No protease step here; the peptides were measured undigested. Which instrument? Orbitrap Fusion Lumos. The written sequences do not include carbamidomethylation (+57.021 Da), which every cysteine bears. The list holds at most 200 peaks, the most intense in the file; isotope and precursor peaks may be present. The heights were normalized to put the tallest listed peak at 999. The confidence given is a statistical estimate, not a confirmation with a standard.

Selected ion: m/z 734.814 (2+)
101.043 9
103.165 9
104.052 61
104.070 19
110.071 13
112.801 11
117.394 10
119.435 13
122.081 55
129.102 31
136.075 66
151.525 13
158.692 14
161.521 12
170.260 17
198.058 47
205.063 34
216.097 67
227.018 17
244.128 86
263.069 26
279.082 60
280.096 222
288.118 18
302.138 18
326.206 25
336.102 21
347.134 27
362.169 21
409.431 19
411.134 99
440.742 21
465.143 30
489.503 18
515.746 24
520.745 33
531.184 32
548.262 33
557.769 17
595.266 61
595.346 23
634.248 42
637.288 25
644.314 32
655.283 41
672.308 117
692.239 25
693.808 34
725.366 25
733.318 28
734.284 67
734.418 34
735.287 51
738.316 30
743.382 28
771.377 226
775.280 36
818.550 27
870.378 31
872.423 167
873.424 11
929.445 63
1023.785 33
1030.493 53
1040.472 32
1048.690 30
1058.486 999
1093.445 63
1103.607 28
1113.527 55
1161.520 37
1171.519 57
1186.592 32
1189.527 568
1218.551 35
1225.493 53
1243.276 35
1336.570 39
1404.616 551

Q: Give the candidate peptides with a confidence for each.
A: SGVYQHVTGEMM[Oxidation]GG (confidence 0.99)

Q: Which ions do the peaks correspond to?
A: Imm-M (104.05), Imm-H (110.07), Imm-Y (136.08), M[Oxidation]G internal (205.06), y3-CH4SO (216.10), b3 (244.13), MM[Oxidation] internal (279.08), y3 (280.10), TGE internal (288.12), MM[Oxidation]G internal (336.10), y4 (411.13), GEMM[Oxidation] internal (465.14), b10-H2O^2+ (520.75), b11^2+ (595.27), y7-CH4SO (634.25), a6 (644.31), b6-NH3 (655.28), b6 (672.31), y8-CH4SO (733.32), a7 (743.38), b7 (771.38), y9-CH4SO (870.38), b8 (872.42), b8 isotope (873.42), b9 (929.45), a10 (1030.49), b10-H2O (1040.47), b10 (1058.49), b11-H2O (1171.52), b11 (1189.53), y11 (1225.49), b12 (1336.57)